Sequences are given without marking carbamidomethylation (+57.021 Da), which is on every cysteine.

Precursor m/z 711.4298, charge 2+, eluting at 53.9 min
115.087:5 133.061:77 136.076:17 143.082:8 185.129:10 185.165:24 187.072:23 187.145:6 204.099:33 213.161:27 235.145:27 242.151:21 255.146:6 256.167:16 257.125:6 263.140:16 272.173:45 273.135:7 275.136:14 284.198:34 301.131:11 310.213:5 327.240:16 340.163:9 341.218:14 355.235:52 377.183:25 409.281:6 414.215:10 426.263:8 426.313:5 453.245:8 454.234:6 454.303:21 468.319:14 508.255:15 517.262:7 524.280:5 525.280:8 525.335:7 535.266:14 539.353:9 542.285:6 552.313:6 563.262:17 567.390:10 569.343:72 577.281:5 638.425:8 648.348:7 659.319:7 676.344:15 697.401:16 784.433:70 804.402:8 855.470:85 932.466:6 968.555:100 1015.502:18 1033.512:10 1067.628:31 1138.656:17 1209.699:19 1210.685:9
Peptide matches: {"VLAAVLASQPSIPR": 0.99}
Modified residues: none
Precursor error: +3.4 ppm
Protein's organism: Homo sapiens
Neutral mass: 1420.845 Da
Identified fragments: 115.087 -> int AA-CO, 143.082 -> int AA, 185.129 -> int LA, 185.165 -> a2, 213.161 -> b2, 242.151 -> int AAV, 255.146 -> y2-NH3, 256.167 -> int LAA, 272.173 -> y2, 284.198 -> b3, 327.240 -> a4, 355.235 -> b4, 454.303 -> b5, 552.313 -> y5-NH3, 567.390 -> b6, 569.343 -> y5, 638.425 -> b7, 697.401 -> y6, 784.433 -> y7, 855.470 -> y8, 968.555 -> y9, 1067.628 -> y10, 1138.656 -> y11, 1209.699 -> y12

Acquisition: The biological source of the sample is Homo sapiens. The fragmentation method was HCD.